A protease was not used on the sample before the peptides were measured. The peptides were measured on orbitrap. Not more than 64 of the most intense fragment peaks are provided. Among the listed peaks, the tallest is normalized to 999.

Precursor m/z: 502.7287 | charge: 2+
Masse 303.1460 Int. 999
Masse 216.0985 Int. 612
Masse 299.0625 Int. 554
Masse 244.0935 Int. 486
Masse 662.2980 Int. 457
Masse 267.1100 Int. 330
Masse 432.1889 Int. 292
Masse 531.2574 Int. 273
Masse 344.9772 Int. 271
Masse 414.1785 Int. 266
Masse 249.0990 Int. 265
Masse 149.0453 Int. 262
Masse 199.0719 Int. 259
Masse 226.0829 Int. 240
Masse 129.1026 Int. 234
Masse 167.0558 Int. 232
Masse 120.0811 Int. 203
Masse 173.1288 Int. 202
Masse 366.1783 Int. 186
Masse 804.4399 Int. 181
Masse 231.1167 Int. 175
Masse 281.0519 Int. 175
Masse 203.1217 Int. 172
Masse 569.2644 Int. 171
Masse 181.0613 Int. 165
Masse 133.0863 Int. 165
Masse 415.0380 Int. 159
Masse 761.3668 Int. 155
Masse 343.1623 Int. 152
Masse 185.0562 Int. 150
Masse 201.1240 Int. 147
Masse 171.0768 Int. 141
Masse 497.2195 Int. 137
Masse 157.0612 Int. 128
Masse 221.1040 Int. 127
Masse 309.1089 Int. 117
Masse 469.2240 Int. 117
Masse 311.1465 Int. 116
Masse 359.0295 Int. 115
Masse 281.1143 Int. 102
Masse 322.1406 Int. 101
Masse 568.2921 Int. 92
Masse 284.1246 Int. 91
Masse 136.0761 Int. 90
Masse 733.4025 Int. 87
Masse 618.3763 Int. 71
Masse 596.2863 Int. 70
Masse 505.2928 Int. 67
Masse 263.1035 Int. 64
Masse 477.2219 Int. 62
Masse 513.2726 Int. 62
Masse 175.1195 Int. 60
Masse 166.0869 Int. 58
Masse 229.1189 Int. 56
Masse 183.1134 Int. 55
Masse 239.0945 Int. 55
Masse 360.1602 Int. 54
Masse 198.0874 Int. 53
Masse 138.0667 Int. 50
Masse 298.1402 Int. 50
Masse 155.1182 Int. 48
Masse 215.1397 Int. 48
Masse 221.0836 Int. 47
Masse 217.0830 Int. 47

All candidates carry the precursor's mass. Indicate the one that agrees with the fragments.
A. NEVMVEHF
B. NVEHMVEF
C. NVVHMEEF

Answer A: NEVMVEHF.

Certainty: secure, 99%
Ions assigned: 166.0869 [y1], 303.1460 [y2], 432.1889 [y3], 531.2574 [y4], 662.2980 [y5], 761.3668 [y6], 244.0935 [b2], 343.1623 [b3], 414.1785 [y3-H2O], 226.0829 [b2-H2O], 216.0985 [a2], 360.1602 [internal EVM], 366.1783 [internal VEH], 497.2195 [internal MVEH], 120.0811 [immonium F]